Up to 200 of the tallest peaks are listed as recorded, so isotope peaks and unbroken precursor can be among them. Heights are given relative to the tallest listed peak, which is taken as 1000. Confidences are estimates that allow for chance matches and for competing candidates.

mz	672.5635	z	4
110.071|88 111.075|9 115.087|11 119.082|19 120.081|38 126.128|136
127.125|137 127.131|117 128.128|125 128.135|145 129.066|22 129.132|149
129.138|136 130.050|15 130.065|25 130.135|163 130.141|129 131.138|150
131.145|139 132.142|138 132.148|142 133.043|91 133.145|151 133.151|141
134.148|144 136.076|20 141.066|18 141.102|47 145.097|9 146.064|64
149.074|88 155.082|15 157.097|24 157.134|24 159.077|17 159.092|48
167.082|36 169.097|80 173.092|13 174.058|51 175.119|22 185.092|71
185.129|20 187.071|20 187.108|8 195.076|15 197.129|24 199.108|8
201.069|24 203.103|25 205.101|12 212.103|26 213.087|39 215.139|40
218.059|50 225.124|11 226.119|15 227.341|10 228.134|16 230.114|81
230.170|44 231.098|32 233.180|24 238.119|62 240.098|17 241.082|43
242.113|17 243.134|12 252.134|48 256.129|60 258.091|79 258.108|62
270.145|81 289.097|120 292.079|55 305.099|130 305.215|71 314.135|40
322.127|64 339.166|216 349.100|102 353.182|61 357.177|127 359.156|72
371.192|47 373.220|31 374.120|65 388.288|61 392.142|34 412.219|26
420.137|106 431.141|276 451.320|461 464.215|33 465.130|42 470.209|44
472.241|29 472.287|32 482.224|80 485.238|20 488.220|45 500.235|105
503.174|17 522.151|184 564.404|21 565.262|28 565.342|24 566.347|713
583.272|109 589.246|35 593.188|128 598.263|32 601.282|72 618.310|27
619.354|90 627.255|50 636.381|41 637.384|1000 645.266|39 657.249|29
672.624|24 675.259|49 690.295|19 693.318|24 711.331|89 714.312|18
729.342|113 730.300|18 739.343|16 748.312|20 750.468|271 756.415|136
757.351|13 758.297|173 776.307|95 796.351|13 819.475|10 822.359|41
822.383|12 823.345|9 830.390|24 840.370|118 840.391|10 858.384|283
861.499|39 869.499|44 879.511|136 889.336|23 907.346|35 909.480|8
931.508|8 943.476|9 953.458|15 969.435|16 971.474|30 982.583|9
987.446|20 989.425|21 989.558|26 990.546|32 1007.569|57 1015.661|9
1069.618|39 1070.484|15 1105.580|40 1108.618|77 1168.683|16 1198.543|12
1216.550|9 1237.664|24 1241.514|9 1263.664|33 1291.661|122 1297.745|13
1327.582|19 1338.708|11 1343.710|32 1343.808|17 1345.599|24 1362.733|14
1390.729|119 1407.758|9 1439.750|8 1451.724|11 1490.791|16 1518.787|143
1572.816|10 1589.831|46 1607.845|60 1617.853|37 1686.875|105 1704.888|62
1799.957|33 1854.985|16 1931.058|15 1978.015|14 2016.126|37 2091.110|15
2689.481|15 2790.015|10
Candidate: [+42.0106]-MMC[+57.0215]GAPSATMPATTETQEIADK[+304.2071]
Probability correct: 0.99
Chemical formula: C104[13C]7H184N26[15N]2O40S4
Precursor error: -1.3 ppm
Share of listed intensity explained: 55%
Protein match: Cystatin-B (Cstb, P01041)
Fragment ions: 637.384 y3 | 566.347 y2 | 451.320 y1 | 750.468 y4 | 522.151 b4 | 130.135 tag reporter | 133.145 tag reporter | 131.138 tag reporter | 129.132 tag reporter | 128.135 tag reporter | 134.148 tag reporter | 132.148 tag reporter | 133.151 tag reporter | 131.145 tag reporter | 132.142 tag reporter | 127.125 tag reporter | 879.511 y5 | 126.128 tag reporter | 129.138 tag reporter | 305.099 b2 | 130.141 tag reporter | 593.188 b5 | 357.177 internal-PSAT | 128.128 tag reporter | 289.097 internal-C[+57.0215]GA | 127.131 tag reporter | 420.137 internal-MC[+57.0215]GA | 500.235 internal-PATTE | 349.100 internal-MC[+57.0215]G | 133.043 imm C(cam) | 270.145 internal-PAT | 1108.618 y7 | 601.282 internal-PATTET | 359.156 internal-ETQ | 305.215 whole tag | 146.064 a1 | 238.119 internal-APS-H2O | 353.182 internal-QEI-H2O | 256.129 internal-APS | 1607.845 y12 | 1007.569 y6 | 174.058 b1 | 252.134 internal-PAT-H2O | 371.192 internal-QEI | 1589.831 y12-H2O | 488.220 internal-PSATM | 465.130 b3 | 861.499 y5-H2O | 990.546 y6-NH3 | 472.241 internal-TQEI | 989.558 y6-H2O | 1237.664 y8 | 226.119 internal-GAP | 1338.708 y9 | 1439.750 y10
Likely also present: [+304.2071]-LREDEGTWVQVSLLHFVPTR/4 at m/z 672.37, with 175.119 y1 | 373.220 y3 | 472.287 y4 | 619.354 y5 | 756.415 y6 | 869.499 y7 | 982.583 y8 | 1069.618 y9 | 1105.580 b7 | 1168.683 y10 | 1291.661 b8 | 1390.729 b9 | 1518.787 b10 | 1617.853 b11 | 1704.888 b12 | 1931.058 b14

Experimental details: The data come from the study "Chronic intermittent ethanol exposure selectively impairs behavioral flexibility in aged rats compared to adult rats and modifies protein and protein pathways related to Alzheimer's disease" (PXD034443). organism=Rattus norvegicus. Proteins were proteolysed with trypsin. Mass spectrometer: Q Exactive HF.